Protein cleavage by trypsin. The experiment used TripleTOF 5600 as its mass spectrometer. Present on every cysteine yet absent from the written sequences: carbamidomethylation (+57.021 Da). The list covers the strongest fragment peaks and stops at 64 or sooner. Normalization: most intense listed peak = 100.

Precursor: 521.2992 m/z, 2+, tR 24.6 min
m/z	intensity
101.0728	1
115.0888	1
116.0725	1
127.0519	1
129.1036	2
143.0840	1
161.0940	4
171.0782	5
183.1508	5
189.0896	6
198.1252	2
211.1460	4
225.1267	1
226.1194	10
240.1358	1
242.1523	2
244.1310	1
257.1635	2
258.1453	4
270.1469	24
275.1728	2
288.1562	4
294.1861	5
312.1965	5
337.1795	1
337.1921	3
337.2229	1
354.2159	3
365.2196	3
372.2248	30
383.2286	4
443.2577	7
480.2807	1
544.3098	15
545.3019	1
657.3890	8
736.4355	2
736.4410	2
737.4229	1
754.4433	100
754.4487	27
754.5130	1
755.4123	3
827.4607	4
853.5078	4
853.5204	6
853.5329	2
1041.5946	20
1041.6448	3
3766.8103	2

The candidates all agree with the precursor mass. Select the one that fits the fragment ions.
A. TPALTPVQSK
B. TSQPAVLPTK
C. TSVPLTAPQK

The answer is C, TSVPLTAPQK. Matched fragment ions of the b and y series: 2 for A, 2 for B and 9 for C.

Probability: 0.99
Matched peaks: 275.1728 y2 | 372.2248 y3 | 443.2577 y4 | 544.3098 y5 | 657.3890 y6 | 754.4433 y7 | 853.5204 y8 | 189.0896 b2 | 288.1562 b3 | 129.1036 y1-H2O | 257.1635 y2-H2O | 258.1453 y2-NH3 | 354.2159 y3-H2O | 736.4355 y7-H2O | 737.4229 y7-NH3 | 171.0782 b2-H2O | 270.1469 b3-H2O | 480.2807 b5-H2O | 161.0940 a2 | 1041.5946 parent | 183.1508 internal PL-CO | 198.1252 internal PQ-CO | 211.1460 internal PL | 226.1194 internal PQ | 383.2286 internal PLTA